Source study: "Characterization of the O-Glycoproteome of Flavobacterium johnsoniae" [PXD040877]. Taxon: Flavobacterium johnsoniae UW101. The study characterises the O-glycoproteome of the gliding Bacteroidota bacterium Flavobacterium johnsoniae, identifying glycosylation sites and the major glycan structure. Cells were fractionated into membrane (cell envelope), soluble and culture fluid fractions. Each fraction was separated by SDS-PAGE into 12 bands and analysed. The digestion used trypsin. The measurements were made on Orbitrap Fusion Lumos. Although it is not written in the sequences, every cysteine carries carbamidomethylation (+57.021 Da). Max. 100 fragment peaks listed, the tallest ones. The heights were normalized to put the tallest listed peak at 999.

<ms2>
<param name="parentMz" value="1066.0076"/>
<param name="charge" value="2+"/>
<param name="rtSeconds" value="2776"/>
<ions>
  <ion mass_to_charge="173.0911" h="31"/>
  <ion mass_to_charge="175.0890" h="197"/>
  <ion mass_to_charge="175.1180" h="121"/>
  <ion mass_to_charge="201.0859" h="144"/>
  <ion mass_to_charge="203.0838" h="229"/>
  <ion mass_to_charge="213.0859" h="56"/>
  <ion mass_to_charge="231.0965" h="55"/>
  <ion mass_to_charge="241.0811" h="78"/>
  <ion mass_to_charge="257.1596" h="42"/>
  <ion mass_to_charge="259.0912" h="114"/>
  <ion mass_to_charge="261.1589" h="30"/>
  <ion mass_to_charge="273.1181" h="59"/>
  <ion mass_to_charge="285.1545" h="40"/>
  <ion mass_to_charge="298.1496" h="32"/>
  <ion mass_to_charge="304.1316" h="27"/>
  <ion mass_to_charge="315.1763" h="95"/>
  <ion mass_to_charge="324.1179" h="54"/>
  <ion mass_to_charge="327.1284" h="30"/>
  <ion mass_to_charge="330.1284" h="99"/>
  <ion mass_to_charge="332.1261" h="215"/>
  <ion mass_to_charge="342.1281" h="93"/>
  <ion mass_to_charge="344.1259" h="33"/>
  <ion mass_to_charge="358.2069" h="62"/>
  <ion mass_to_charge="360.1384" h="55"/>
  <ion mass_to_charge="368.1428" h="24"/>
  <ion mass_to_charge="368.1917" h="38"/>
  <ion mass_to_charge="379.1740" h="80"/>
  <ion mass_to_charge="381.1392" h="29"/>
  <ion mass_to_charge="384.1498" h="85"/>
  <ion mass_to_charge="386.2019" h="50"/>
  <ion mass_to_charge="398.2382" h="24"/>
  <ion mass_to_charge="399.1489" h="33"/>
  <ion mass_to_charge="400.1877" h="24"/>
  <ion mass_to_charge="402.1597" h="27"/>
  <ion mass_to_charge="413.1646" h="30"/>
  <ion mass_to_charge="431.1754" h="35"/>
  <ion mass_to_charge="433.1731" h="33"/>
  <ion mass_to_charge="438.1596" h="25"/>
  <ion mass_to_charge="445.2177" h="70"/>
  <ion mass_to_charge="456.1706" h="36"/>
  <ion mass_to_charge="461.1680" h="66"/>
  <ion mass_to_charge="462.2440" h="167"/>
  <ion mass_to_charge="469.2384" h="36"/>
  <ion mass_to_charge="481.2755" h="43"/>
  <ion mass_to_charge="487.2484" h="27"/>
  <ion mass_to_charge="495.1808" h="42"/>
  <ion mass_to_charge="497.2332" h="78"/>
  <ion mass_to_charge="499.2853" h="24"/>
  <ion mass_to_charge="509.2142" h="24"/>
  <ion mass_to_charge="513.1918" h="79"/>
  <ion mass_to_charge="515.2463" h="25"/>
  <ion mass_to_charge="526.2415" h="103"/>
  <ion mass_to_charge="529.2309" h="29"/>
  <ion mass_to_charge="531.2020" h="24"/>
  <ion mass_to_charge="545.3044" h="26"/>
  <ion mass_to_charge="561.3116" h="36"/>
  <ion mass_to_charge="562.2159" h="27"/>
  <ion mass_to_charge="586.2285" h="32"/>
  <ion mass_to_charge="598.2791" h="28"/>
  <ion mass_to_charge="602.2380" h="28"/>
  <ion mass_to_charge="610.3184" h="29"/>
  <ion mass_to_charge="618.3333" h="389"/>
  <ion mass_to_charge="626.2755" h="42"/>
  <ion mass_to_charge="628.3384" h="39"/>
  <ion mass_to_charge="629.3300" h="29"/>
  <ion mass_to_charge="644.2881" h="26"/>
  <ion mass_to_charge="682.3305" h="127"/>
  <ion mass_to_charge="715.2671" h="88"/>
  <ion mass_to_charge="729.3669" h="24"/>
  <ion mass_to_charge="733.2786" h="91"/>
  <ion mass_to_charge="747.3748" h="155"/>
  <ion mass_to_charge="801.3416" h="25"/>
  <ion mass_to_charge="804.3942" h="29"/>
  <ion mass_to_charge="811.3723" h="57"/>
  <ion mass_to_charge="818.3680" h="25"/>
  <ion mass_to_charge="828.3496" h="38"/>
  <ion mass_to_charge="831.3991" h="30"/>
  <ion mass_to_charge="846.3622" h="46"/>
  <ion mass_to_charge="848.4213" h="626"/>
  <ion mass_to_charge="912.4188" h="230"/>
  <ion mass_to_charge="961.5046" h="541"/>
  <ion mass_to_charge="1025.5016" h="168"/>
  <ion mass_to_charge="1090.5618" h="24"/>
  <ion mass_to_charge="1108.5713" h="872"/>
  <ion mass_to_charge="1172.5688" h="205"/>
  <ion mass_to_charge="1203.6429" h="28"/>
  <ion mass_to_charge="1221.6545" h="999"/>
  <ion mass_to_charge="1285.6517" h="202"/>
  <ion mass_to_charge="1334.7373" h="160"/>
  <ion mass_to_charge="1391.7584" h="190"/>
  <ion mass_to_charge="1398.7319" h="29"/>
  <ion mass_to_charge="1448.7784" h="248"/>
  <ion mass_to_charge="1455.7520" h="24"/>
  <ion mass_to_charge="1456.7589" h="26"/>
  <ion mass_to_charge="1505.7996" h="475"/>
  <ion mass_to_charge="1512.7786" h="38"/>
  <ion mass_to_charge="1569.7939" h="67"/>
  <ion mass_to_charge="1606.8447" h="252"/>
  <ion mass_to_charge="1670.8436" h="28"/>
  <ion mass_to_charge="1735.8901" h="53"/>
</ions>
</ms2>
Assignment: MAEETGGGILFITEGVFGM(ox)R (confidence 0.99)
Theoretical neutral mass: 2130.0126 Da
Mass error: -5.6 ppm
Share of listed intensity explained: 80%
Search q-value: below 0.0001
From protein: 8-amino-7-oxononanoate synthase (Fjoh_2419, A5FH75)
Residues: 175-194
Protein's organism: Flavobacterium johnsoniae
Measured neutral mass: 2130.001 Da
Residues whose order the peaks leave open: M1-A2, G15-V16, G18-M19
Matched peaks: [(175.12, "y1"), (379.17, "y3"), (526.24, "y4"), (682.33, "y6"), (811.37, "y7"), (912.42, "y8"), (1025.50, "y9"), (1172.57, "y10"), (1285.65, "y11"), (1398.73, "y12"), (1455.75, "y13"), (1512.78, "y14"), (1569.79, "y15"), (1670.84, "y16"), (203.08, "b2"), (332.13, "b3"), (461.17, "b4"), (562.22, "b5"), (733.28, "b8"), (846.36, "b9"), (315.18, "y3-CH4SO"), (462.24, "y4-CH4SO"), (509.21, "y4-NH3"), (561.31, "y5-CH4SO"), (618.33, "y6-CH4SO"), (747.37, "y7-CH4SO"), (848.42, "y8-CH4SO"), (961.50, "y9-CH4SO"), (1108.57, "y10-CH4SO"), (1221.65, "y11-CH4SO"), (1334.74, "y12-CH4SO"), (1391.76, "y13-CH4SO"), (1448.78, "y14-CH4SO"), (1505.80, "y15-CH4SO"), (1606.84, "y16-CH4SO"), (1735.89, "y17-CH4SO"), (715.27, "b8-H2O"), (828.35, "b9-H2O"), (175.09, "a2"), (304.13, "a3"), (433.17, "a4"), (818.37, "a9"), (273.12, "TGGG internal"), (285.15, "GGGI internal"), (330.13, "AEE internal"), (342.13, "EET-H2O internal"), (360.14, "EET internal"), (431.18, "AEET internal"), (1456.76, "y13 13C")]